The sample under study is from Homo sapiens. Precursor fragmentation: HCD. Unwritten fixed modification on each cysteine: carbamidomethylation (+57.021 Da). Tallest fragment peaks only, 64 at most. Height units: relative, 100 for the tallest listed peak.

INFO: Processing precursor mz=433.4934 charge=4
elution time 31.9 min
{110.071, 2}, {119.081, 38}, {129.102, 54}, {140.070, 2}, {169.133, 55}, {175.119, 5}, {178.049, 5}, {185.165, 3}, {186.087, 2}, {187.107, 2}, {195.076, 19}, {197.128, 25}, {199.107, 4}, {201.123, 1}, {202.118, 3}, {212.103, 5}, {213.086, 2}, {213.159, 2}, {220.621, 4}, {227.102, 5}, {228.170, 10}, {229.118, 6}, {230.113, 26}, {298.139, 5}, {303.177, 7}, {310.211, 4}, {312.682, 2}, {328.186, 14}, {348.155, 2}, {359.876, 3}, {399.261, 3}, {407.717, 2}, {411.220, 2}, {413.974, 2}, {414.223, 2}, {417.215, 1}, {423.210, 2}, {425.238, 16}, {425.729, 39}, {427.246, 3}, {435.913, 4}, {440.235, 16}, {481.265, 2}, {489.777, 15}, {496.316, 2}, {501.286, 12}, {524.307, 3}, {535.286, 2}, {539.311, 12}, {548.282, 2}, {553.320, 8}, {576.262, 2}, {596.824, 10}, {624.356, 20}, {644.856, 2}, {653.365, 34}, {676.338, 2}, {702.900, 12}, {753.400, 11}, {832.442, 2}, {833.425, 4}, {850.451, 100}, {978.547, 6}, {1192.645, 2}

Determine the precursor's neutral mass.
Result 1729.944 Da; calc: (m/z − 1.00728) × 4.

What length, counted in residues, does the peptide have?
A total of 15 residues.

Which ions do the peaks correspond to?
175.119 → y1 +R
303.177 → y2 +Q
440.235 → y3 +H
220.621 → y3^2
553.320 → y4 +I
624.356 → y5 +A
312.682 → y5^2
850.451 → y7 +PE
425.729 → y7^2
359.876 → y9^3 +VK
1192.645 → y10 +D
596.824 → y10^2
653.365 → y11^2 +L
435.913 → y11^3
702.900 → y12^2 +V
501.286 → y13^3 +P
230.113 → b2 +TQ
423.210 → y3-17
832.442 → y7-18
833.425 → y7-17
417.215 → y7-17^2
644.856 → y11-17^2
212.103 → b2-18
213.086 → b2-17
481.265 → b9-17^2
202.118 → a2
169.133 → int PV-28
185.165 → int VL-28
197.128 → int PV
199.107 → int PE-28
201.123 → int LD-28
213.159 → int VL
227.102 → int PE
228.170 → int VK
229.118 → int LD
298.139 → int PEA
310.211 → int PVL
328.186 → int VLD
411.220 → int PEAI
425.238 → int PVLD
524.307 → int PVLDV
548.282 → int PEAIH
676.338 → int PEAIHQ
110.071 → H immonium

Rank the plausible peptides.
* TQPVLDVKPEAIHQR: 99%

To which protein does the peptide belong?
Fructose-1,6-bisphosphatase isozyme 2 (FBP2, O00757), residues 300 to 314.

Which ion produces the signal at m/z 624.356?
Assignment for m/z 624.356: y5, i.e. the last 5 residues (AIHQR), charge 1+.

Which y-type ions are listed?
y1, y2, y3, y4, y5, y7, y9, y10, y11, y12 and y13.